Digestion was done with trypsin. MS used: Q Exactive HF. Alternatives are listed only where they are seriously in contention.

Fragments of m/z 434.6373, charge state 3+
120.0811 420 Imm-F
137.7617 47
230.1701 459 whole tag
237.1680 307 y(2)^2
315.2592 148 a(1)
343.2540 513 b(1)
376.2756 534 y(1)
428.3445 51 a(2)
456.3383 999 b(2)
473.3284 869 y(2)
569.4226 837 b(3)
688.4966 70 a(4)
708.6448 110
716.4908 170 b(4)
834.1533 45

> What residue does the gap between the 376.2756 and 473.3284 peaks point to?
gap=97.0528; residue=proline (P); residue mass=97.0528

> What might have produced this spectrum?
[+229.1629]-ILLFLPK[+229.1629] 99%